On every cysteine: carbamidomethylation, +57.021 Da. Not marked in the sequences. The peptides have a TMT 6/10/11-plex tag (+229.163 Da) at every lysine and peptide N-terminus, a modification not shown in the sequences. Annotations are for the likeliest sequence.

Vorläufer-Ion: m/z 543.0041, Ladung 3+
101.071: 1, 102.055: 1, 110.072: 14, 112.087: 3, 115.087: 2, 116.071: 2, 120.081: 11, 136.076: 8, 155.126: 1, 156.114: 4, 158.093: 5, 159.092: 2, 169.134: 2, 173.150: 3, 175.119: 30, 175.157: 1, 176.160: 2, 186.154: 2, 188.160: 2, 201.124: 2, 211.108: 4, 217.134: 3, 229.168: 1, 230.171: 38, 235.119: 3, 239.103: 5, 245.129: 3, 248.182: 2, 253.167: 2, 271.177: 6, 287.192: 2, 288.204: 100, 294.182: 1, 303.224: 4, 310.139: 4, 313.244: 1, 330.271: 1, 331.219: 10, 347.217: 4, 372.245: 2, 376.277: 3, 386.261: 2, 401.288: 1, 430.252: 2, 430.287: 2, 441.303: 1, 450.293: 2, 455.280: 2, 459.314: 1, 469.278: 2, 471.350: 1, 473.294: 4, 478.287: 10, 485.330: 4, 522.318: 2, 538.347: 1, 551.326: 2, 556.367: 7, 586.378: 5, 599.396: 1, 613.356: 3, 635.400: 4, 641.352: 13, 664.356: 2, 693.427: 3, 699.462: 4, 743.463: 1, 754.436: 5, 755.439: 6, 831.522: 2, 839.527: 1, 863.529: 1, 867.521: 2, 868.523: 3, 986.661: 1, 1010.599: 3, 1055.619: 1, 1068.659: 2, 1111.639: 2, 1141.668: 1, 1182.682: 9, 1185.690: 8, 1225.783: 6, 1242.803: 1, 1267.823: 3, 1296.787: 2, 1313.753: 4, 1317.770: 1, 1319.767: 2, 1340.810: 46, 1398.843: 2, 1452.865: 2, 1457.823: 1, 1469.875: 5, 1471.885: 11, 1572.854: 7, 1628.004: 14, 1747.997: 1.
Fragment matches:
y1+ +R 175.119
y2+ +I 288.204
y6+ 986.661
y8+ +FY 1296.787
b1+ +T 331.219
b2+ +F 478.287
b3+ +Y 641.352
b4+ +L 754.436
b5+ +I 867.521
y1-NH3+ 158.093
y2-NH3+ 271.177
y4-NH3+ 743.463
a1+ 303.224
a2+ 450.293
a3+ 613.356
a5+ 839.527
internal-IK 471.350
internal-KD 473.294
internal-IKD 586.378
internal-LIKD 699.462
imm(R-NH3) 112.087
imm(F) 120.081
imm(Y) 136.076
cleaved tag 230.171
Shortlist:
#1 TFYLIKDIR, 99%
Formula: C72[13C]8H129N15[15N]2O18
Theoretical neutral mass: 1625.9911 Da
Precursor mass error: -0.4 ppm
Protein match: Pescadillo homolog (PES1, O00541)
Protein positions: 63-71
Stretches of unproven order: K6-D7

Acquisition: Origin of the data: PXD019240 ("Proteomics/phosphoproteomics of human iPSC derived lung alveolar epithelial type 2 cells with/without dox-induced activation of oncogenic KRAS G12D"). Species sampled: Homo sapiens. Sample conditions: strain: iPSC line with NKX2-1 GFP and SFTPC tdTomato reporters; material: iPSC-derived alveolar epithelial type 2 cells; genotype: doxycycline-inducible KRAS G12D in AAVS1; extract: whole proteome; tmt mix: doxycycline vs vehicle. The protease used was trypsin. The experiment used Q Exactive HF-X as its mass spectrometer. These are deconvoluted peaks, so an ion of higher charge, the precursor included, can appear at its 1+ m/z.